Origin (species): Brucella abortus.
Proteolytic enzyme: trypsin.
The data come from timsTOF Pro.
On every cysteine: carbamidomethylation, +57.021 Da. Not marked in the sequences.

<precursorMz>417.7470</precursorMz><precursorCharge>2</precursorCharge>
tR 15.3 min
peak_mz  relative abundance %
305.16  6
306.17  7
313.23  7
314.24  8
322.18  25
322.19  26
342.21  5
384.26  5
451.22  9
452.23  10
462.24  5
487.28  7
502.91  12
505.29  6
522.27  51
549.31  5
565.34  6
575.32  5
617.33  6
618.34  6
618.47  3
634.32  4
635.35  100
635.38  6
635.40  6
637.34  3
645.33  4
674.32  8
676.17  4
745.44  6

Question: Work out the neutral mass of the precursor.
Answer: A neutral mass of 833.479 Da follows from (m/z − 1.00728) × 2.

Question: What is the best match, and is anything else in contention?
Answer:
1) AKLAEFR: 0.99

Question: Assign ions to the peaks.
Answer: 322.19 = y2, 451.22 = y3, 522.27 = y4, 635.35 = y5, 313.23 = b3, 384.26 = b4, 305.16 = y2-NH3, 617.33 = y5-H2O, 745.44 = y6-H2O, 322.18 = b6-NH3++

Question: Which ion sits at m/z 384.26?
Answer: The peak at m/z 384.26 is b4: the first 4 residues (AKLA), charge 1+.

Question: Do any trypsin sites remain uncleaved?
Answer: No cut occurred after K2, so the count is 1.

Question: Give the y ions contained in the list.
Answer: y2, y3, y4 and y5.

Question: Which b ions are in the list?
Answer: b3 and b4.